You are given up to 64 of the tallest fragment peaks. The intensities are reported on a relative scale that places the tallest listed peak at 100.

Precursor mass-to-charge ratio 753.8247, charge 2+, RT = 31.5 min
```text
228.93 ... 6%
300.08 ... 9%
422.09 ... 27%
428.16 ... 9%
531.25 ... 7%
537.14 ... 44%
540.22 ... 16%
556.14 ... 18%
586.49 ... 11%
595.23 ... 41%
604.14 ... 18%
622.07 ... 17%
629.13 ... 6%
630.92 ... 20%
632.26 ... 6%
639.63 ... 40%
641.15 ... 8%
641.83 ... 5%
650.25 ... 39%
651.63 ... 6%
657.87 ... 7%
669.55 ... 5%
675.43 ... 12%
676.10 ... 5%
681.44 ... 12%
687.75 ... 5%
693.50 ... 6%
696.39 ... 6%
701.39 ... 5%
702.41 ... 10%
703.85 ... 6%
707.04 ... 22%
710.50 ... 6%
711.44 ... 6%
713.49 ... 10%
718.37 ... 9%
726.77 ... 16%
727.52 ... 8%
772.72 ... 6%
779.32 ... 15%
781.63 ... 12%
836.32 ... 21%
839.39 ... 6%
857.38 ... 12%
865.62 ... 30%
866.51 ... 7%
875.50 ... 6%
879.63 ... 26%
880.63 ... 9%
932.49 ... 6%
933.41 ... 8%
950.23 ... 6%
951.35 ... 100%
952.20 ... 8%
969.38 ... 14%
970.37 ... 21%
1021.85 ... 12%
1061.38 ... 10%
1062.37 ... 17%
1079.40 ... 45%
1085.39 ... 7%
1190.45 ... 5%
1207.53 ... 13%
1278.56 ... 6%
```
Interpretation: DLAQQN[+0.9840]GELDSC[+57.0215]R, 99%
Modifications: deamidation on N6 and carbamidomethylation on C12
Molecular formula: C58H95N19O26S
Theoretical neutral mass: 1505.6416 Da
Share of listed intensity explained: 64%
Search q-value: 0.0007
Protein: Centrosomal protein of 170 kDa protein B (Cep170b, Q80U49)
Species: Mus musculus
Peak labels:
228.93 → b2
300.08 → b3
422.09 → y3
428.16 → b4
531.25 → y9-H2O^2
537.14 → y4
540.22 → y9^2
556.14 → b5
595.23 → y10-H2O^2
604.14 → y10^2
630.92 → y11-H2O^2
632.26 → y5-H2O
639.63 → y11^2
650.25 → y5
696.39 → y12^2
779.32 → y6
836.32 → y7
839.39 → b8-H2O
857.38 → b8
933.41 → y8-H2O
951.35 → y8
952.20 → y8 isotope
970.37 → b9
1061.38 → y9-H2O
1062.37 → y9-NH3
1079.40 → y9
1085.39 → b10
1190.45 → y10-NH3
1207.53 → y10
1278.56 → y11

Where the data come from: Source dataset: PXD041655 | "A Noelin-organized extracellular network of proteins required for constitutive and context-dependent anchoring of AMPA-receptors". The study covers Mus musculus and Rattus norvegicus. Sample conditions: method: Orbitrap Elite, nanoLC-MS/MS, CID top-10, positive; genotype: wild type; treatment: affinity purification with anti-GluA1-4 antibody mix. Cleaved with trypsin. The method of fragmentation was CID. The fragment scans are low resolution (about ±0.5 m/z).